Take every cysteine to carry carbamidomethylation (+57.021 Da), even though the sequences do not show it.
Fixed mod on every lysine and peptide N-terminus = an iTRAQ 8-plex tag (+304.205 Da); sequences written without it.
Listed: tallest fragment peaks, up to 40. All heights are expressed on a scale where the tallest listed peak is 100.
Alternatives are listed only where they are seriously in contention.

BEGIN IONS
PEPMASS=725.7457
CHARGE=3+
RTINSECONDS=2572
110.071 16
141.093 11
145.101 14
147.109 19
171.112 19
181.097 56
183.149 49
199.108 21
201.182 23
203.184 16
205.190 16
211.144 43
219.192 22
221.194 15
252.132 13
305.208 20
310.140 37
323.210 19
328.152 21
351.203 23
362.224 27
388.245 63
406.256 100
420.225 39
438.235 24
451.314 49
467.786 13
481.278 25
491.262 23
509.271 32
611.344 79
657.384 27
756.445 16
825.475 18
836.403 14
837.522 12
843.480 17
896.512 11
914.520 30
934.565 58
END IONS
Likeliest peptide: TPPGVSAPTEPLLCK (prob. 0.99)
Chemical formula: C83[13C]14H163N23[15N]2O28S
Precursor error: -3.6 ppm
Intensity explained: 47%
Backbone bonds with an ion: 9 of 14
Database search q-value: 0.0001
Measured neutral mass: 2174.215 Da
Residues whose order the peaks leave open: P2-G4, P8-E10
What each peak is:
- b1, 406.256
- y2, 611.344
- y5, 934.565
- y1, 451.314
- int PPGVSA, 509.271
- b7, 914.520
- b4, 657.384
- int PPGVS, 438.235
- int PPGV, 351.203
- cleaved tag, 305.208
- b6-H2O, 825.475
- b6, 843.480
- b5, 756.445
- y5(2+), 467.786
- int PPG, 252.132
- y4, 837.522
- b7-H2O, 896.512

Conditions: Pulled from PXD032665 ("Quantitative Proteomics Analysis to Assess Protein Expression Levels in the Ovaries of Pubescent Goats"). Source organism: Capra hircus. Conditions of this sample: strain: Anhui white goat; material: ovary; itraq mix: prepubertal and pubertal ovaries. Protease: trypsin. Note that the instrument was Q Exactive HF.